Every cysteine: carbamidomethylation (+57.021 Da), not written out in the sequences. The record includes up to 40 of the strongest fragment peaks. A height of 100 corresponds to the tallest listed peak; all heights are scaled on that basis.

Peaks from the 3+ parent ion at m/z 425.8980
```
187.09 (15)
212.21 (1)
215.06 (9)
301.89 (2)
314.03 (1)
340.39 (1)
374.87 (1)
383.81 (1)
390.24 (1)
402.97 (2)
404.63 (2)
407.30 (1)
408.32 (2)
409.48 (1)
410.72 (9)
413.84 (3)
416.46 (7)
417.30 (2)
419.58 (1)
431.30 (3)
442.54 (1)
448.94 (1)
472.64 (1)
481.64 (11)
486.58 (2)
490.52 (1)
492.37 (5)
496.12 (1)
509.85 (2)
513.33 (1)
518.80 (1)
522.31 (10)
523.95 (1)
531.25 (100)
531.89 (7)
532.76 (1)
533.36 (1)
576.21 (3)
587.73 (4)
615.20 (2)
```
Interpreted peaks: 431.30 y8 2+; 481.64 y9 2+; 531.25 y10 2+; 587.73 y11 2+; 215.06 b2; 522.31 y10-H2O 2+; 410.72 b8-H2O 2+; 187.09 a2
Sequence: TLVTHQTGPEGK[+8.0142] (almost certain, 99%)
Elemental formula: C48[13C]6H90N14[15N]2O19; Matched intensity: 71%; Bond coverage: 4 of 11; From protein: Succinate--CoA ligase [ADP-forming] subunit beta (sucC, A6QGE5); Position in protein: 80-91; Taxon: Staphylococcus aureus; Neutral mass: 1274.672 Da

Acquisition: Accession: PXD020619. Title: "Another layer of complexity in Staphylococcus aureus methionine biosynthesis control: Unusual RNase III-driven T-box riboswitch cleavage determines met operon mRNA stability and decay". The analysed material came from Staphylococcus aureus subsp. aureus str. Newman. The protease used was trypsin. Precursors were fragmented using CID. Low-resolution MS/MS; allow 0.5 m/z on fragment masses.